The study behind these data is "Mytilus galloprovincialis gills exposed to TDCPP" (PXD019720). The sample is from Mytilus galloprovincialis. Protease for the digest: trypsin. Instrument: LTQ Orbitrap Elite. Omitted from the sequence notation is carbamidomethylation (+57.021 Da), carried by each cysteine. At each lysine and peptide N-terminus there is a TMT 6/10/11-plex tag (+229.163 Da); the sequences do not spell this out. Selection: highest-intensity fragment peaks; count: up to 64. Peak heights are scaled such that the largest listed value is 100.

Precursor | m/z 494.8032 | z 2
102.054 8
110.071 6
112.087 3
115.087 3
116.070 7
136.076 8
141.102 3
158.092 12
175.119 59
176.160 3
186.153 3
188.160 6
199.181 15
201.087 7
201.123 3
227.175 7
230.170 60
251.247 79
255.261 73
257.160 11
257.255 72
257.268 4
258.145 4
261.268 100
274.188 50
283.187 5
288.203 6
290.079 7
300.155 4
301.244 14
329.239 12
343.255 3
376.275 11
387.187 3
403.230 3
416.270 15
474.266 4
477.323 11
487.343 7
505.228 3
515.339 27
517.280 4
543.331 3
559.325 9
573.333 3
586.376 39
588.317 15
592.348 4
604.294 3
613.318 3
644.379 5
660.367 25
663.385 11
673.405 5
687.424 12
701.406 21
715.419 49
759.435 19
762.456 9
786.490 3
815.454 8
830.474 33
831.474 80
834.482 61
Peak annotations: y1 at 175.119 | y2 at 274.188 | y3 at 403.230 | y4 at 474.266 | y5 at 573.333 | y6 at 660.367 | b1 at 329.239 | b2 at 416.270 | b3 at 515.339 | b4 at 586.376 | b5 at 715.419 | y1-NH3 at 158.092 | y2-NH3 at 257.160 | a1 at 301.244 | a3 at 487.343 | a5 at 687.424 | SVA internal at 258.145 | VAE internal at 300.155 | SVAE internal at 387.187 | immonium E at 102.054 | immonium R-NH3 at 112.087 | tag ion at 230.170
Peptide: VSVAEVR
P(correct): 0.99
Calculated monoisotopic mass: 987.5916 Da
Mass error: +0.3 ppm
Intensity explained: 36%
Backbone bonds with an ion: 6 of 6
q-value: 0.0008